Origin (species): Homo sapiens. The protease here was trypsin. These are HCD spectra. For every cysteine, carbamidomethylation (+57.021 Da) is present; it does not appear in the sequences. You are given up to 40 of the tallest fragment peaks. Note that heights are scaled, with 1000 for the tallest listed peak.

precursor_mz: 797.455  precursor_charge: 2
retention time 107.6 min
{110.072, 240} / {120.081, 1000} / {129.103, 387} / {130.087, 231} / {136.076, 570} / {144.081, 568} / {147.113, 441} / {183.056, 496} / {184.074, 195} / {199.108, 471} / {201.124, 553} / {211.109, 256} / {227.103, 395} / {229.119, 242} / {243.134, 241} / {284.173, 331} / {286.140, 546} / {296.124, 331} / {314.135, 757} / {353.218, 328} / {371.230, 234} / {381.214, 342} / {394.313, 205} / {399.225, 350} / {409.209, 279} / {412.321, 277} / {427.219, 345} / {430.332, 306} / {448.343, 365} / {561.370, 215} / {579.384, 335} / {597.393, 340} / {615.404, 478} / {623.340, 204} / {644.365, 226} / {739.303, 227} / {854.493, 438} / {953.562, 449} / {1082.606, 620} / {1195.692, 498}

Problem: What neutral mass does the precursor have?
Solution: It comes to 1592.895 Da, via (m/z − 1.00728) × 2.

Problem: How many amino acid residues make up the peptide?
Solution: Residues: 14.

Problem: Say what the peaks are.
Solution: 1082.61 is y9, 201.12 is a2, 286.14 is b3, 1195.69 is y10, 953.56 is y8, 147.11 is y1, 854.49 is y7, 129.10 is y1-H2O, 399.23 is b4, 381.21 is b4-H2O, 284.17 is y2, 211.11 is b2-H2O, 229.12 is b2, 110.07 is H immonium, 371.23 is a4, 130.09 is y1-NH3, 623.34 is b6-H2O

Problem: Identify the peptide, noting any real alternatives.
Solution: EVGLLEVMVNLLHK
Match confidence: 99%
Alternative assignments: n/a

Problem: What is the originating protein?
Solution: WD repeat and FYVE domain-containing protein 3 (WDFY3, Q8IZQ1), residues 502 to 515.

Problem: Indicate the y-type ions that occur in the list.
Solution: y1, y2, y7, y8, y9 and y10.